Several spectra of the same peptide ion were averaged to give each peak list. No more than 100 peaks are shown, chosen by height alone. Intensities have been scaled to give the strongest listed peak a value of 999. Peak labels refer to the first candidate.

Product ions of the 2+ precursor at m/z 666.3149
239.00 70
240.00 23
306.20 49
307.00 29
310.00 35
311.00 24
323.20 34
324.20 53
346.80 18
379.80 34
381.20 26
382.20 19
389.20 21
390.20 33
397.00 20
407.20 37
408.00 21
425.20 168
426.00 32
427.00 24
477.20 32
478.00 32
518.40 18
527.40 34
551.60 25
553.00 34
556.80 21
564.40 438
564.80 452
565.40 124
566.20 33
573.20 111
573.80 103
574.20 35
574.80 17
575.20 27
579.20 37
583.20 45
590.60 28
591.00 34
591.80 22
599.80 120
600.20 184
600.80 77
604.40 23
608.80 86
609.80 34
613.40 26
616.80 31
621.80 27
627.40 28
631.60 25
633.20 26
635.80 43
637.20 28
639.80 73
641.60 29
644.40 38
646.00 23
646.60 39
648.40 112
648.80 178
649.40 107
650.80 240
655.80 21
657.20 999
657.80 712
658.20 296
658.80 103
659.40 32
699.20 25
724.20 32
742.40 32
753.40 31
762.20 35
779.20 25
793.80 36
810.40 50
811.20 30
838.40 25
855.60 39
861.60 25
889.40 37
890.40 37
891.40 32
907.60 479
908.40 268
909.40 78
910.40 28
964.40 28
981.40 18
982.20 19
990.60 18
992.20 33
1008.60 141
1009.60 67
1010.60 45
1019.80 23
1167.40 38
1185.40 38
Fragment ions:
657.20  p-H2O(2+)
907.60  y8
564.40  y10-H2O(2+)
908.40  y8 13C
425.20  b4
1008.60  y9
599.80  y11-H2O(2+)
573.20  y10(2+) or y5-NH3
608.80  y11(2+)
1009.60  y9 13C
324.20  b3
810.40  y7
306.20  b3-H2O
855.60  b8
579.20  b6
407.20  b4-H2O
390.20  y3
742.40  b7
477.20  y4
753.40  y6
990.60  y9-H2O
Assignment: DAHTPGYLSNEK
Posterior probability: 0.99
Monoisotopic mass: 1330.6153 Da
Matched intensity: 41%
Bond coverage: 8 of 11
From protein: Moesin a (msna, Q66I42)
Organism: Danio rerio

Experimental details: Source species: Danio rerio. Note that fragmentation was by CID. Fragment tolerance: 0.5 m/z.